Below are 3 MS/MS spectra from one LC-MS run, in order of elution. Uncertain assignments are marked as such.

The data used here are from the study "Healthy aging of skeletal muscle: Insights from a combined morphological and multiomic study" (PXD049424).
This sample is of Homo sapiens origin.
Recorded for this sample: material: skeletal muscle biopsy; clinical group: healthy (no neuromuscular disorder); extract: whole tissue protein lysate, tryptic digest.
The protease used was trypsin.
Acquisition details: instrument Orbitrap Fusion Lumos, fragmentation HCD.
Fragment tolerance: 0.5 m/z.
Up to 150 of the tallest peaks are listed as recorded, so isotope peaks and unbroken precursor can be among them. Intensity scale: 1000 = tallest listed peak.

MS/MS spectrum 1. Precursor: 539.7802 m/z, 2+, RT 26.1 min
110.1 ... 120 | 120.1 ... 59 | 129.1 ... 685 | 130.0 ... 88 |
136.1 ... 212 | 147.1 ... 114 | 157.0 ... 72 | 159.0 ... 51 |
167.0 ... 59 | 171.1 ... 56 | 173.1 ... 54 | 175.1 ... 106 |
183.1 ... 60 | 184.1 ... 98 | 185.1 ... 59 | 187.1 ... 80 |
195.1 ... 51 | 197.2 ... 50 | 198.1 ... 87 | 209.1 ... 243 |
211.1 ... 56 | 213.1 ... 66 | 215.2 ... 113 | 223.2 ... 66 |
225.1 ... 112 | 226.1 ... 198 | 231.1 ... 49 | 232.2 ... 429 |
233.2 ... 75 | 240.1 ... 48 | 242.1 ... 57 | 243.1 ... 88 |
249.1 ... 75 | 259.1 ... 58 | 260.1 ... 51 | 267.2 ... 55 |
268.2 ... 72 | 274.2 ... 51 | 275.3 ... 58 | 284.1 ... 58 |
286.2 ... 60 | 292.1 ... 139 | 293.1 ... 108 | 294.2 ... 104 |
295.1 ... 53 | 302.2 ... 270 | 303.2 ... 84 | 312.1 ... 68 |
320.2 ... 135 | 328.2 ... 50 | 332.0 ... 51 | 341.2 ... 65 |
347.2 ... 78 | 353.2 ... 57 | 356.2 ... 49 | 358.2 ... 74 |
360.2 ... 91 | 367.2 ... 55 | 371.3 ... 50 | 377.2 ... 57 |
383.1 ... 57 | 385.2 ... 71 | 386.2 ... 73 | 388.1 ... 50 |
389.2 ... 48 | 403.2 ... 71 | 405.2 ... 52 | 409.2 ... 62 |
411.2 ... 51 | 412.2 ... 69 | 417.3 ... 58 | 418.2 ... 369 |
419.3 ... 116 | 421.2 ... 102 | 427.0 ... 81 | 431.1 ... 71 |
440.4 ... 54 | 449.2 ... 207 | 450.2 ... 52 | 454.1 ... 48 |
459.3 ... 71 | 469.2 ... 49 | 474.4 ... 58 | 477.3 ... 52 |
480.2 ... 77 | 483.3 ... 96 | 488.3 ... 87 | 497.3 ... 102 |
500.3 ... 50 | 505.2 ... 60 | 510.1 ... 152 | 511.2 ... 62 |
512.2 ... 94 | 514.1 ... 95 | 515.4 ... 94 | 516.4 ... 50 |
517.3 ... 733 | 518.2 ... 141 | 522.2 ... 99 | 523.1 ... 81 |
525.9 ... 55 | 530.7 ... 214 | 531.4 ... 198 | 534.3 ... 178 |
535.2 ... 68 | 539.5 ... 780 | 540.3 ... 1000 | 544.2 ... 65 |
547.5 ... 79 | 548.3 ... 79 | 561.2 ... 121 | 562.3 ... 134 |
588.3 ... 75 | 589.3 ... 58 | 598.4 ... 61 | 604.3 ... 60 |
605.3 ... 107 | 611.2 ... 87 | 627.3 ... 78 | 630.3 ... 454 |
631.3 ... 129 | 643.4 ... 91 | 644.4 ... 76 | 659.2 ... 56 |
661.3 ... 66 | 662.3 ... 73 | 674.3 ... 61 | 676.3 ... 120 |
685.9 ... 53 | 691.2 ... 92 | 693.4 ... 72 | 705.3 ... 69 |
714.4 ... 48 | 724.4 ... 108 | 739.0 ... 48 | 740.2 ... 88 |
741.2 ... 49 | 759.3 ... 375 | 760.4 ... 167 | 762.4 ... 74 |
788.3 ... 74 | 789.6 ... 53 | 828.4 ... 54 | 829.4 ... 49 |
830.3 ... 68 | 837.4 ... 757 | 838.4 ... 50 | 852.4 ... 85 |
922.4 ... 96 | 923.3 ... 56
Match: (+27.99)-KYEIVADGR (confidence 70%); alternatively K(+27.99)YEIVADGR (confidence 10%)
Protein match: Titin (TTN, Q8WZ42)
Protein positions: 13256-13264
What each peak is, taking the likeliest candidate:
ion	m/z
a1	129.1
imm(Y)	136.1
b1	157.0
y1	175.1
y2	232.2
a2	292.1
b2-H2O	302.2
b2	320.2
y3	347.2
y4	418.2
y4 isotope	419.3
a3	421.2
b3-H2O	431.1
b3	449.2
b3 isotope	450.2
y5-NH3	500.3
y5	517.3
y5 isotope	518.2
p-H2O 2+	530.7
b4-H2O	544.2
b4	562.3
y6	630.3
y6 isotope	631.3
b5-H2O	643.4
b5	661.3
b6-H2O	714.4
y7	759.3
y7 isotope	760.4
b7-NH3	830.3
y8	922.4
y8 isotope	923.3

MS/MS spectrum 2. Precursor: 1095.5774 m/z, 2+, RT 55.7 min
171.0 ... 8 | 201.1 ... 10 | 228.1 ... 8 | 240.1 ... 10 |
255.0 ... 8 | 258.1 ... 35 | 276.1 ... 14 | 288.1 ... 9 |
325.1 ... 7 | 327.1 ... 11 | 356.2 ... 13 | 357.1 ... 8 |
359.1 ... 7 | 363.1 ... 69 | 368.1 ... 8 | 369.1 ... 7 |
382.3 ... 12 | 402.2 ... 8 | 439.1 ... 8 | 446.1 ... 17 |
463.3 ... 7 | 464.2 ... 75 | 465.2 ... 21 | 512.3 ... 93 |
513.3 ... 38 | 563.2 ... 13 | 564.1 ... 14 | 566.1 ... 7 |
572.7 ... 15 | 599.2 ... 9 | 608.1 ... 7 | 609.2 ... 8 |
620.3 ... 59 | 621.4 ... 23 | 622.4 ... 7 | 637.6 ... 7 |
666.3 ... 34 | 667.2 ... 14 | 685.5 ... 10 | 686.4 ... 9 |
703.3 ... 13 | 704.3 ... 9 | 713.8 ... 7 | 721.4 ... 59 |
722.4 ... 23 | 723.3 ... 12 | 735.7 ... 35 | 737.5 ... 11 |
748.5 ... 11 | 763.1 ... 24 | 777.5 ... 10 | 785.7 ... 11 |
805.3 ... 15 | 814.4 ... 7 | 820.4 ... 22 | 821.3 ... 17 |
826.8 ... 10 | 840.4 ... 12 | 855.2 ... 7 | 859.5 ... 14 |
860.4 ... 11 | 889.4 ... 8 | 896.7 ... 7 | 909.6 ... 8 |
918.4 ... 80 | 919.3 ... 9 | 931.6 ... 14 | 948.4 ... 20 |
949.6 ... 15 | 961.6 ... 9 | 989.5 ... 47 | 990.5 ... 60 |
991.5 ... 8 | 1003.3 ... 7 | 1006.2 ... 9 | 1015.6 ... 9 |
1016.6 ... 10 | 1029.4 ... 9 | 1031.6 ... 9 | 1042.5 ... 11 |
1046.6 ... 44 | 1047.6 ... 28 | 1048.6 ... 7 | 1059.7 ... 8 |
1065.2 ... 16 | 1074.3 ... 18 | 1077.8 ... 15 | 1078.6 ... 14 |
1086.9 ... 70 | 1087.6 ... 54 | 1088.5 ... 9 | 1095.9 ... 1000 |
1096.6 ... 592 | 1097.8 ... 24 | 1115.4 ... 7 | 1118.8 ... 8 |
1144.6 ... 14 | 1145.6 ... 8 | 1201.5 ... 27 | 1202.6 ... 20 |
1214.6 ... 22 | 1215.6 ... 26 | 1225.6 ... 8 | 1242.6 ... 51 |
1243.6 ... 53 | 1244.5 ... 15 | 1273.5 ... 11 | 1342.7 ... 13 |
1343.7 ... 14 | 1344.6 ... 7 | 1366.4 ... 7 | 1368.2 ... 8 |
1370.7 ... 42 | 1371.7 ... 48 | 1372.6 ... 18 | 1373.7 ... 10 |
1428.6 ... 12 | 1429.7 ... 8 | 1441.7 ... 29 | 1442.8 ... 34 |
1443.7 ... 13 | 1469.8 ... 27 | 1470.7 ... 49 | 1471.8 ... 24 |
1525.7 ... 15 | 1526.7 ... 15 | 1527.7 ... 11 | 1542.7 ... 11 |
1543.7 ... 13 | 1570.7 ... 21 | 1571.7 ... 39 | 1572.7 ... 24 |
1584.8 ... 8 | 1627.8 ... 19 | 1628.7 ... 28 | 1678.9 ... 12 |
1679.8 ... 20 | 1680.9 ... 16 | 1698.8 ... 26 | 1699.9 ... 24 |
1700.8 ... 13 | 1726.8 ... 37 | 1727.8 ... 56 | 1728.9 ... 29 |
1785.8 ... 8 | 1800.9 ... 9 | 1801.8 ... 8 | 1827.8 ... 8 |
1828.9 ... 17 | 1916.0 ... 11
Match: (+27.99)-VLDRPGPPEGPVQVTGVTSEK (confidence 85%)
Theoretical neutral mass: 2189.1328 Da
Mass error: +3.4 ppm
Share of listed intensity explained: 28%
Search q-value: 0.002
Protein match: Titin (TTN, Q8WZ42)
Protein positions: 24642-24662
Order not shown by the fragments: V1-D3, P11-V12, E20-K21
What each peak is:
ion	m/z
y2-H2O	258.1
y2	276.1
b3	356.2
y3	363.1
y4-H2O	446.1
y4	464.2
y4 isotope	465.2
b4	512.3
b4 isotope	513.3
y5	563.2
b5	609.2
y6	620.3
y6 isotope	621.4
b6	666.3
b6 isotope	667.2
y7-H2O	703.3
y7	721.4
y7 isotope	722.4
b16 2+	814.4
y8	820.4
b8	860.4
y18 2+	918.4
y9	948.4
y9 isotope	949.6
b9	989.5
b10-NH3	1029.4
b10	1046.6
p-H2O 2+	1086.9
a11	1115.4
y11	1144.6
y11 isotope	1145.6
y12	1201.5
y12 isotope	1202.6
a12	1214.6
b12-NH3	1225.6
b12	1242.6
b13	1370.7
b14	1469.8
b15	1570.7
b16	1627.8
y17	1678.9
b17	1726.8

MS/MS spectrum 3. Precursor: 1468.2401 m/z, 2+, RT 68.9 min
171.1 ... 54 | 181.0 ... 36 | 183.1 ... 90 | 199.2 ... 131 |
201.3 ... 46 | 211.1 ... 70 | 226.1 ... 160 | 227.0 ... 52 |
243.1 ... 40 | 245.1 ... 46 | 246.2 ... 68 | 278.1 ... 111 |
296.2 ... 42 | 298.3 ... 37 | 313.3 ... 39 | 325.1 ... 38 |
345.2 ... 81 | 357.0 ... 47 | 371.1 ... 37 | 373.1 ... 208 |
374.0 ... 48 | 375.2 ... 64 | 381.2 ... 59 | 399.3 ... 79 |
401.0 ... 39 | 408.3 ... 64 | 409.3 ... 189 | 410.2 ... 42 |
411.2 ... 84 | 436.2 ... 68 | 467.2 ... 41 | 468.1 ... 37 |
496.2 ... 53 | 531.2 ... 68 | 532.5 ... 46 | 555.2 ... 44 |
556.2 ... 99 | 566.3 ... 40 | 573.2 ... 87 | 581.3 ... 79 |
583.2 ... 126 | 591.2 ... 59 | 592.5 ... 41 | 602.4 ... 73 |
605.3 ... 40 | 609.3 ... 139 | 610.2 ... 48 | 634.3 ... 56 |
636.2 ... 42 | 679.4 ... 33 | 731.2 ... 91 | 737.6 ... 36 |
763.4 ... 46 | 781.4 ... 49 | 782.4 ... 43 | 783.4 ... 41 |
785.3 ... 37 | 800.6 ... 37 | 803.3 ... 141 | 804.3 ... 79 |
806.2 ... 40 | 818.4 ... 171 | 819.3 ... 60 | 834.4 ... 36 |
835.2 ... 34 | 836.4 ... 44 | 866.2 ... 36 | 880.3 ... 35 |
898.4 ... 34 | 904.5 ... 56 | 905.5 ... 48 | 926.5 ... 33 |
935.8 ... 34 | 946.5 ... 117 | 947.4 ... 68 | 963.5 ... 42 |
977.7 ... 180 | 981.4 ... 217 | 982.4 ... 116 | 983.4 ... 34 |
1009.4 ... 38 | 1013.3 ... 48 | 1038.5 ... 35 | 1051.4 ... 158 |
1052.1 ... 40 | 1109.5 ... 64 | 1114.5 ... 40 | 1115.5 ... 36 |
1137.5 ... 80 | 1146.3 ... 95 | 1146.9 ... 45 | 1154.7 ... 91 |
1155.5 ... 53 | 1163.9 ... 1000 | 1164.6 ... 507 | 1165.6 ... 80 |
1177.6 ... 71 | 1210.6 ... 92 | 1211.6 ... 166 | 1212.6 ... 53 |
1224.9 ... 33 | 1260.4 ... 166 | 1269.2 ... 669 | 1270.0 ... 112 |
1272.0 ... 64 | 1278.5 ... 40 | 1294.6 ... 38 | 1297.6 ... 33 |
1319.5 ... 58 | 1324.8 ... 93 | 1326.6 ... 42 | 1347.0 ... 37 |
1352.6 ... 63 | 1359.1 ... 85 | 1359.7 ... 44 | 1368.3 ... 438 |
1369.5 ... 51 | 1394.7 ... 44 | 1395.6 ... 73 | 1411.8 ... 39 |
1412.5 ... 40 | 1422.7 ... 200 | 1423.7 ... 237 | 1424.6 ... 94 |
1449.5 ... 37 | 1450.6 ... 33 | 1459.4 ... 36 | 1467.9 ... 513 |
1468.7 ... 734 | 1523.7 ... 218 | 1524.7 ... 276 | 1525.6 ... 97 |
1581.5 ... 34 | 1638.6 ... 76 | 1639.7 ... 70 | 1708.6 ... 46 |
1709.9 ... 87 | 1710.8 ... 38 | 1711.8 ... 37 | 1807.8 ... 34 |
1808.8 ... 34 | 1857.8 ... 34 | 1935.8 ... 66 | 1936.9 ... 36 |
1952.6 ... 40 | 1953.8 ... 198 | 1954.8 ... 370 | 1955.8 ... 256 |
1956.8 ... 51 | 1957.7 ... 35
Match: AEPTPLPQFPFADTPDTYKSEAGVEVK at M+1 (confidence 80%); alternatively AEPTPLPQ(+0.98)FPFADTPDTYKSEAGVEVK (confidence 5%)
Protein match: Titin (TTN, Q8WZ42)
Protein positions: 873-899
What each peak is, taking the likeliest candidate:
ion	m/z
b2-H2O	183.1
y2	246.2
a4	371.1
y3	375.2
b4-H2O	381.2
b5	496.2
y5	531.2
a6	581.3
y6	602.4
b6	609.3
b6 isotope	610.2
y7	731.2
y8	818.4
y8 isotope	819.3
b8	834.4
y9	946.5
y9 isotope	947.4
b9-H2O	963.5
y18 2+	977.7
b9	981.4
b9 isotope	982.4
y10	1109.5
y21-H2O 2+	1154.7
y21 2+	1163.9
y11	1210.6
b12-H2O	1278.5
b13	1411.8
y13	1422.7
y14	1523.7
y15	1638.6
y15 isotope	1639.7
y16	1709.9
y16 isotope	1710.8
b17-H2O	1807.8
y18-H2O	1935.8
y18	1953.8